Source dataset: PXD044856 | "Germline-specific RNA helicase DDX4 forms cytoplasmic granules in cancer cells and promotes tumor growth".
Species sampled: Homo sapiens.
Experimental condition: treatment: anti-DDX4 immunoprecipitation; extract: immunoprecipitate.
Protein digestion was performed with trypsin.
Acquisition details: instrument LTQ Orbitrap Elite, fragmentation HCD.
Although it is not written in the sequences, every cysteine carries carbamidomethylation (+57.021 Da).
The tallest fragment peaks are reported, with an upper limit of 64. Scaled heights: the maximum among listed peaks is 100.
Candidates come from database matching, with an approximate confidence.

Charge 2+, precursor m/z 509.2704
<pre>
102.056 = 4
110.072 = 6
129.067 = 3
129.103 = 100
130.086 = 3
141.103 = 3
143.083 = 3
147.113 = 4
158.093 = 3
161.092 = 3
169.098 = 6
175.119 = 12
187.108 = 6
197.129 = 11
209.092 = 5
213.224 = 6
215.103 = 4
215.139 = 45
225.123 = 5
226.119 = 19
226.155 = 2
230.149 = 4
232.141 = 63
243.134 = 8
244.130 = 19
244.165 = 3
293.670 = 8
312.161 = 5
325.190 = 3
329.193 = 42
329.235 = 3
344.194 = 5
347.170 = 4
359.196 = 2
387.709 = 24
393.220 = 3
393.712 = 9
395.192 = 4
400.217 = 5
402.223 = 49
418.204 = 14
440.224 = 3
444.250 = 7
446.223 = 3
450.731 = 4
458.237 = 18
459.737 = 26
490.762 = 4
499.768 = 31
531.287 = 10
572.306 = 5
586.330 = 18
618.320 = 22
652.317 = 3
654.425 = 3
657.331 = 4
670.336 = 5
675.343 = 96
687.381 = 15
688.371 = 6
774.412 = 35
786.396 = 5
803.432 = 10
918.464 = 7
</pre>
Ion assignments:
mz,ion
175.119,y1 +R
232.141,y2 +G
347.170,y3 +D
418.204,y4 +A
531.287,y5 +I
618.320,y6 +S
675.343,y7 +G
803.432,y8 +K
402.223,y8^2
918.464,y9 +D
459.737,y9^2
215.103,b2 +VD
400.217,b4 +KG
244.130,b5^2 +S
786.396,b8 +IAD
158.093,y1-NH3
657.331,y7-H2O
393.220,y8-H2O^2
393.712,y8-NH3^2
450.731,y9-H2O^2
325.190,b3-H2O
187.108,a2
Proposed sequence: VDKGSIADGR - 99%
Molecular formula: C41H72N14O16
Precursor error: +1.2 ppm
Matched intensity: 43%
Cleavages seen: 9 of 9
From protein: Disks large homolog 5 (DLG5, Q8TDM6)
Taxon: Homo sapiens
Neutral mass: 1016.526 Da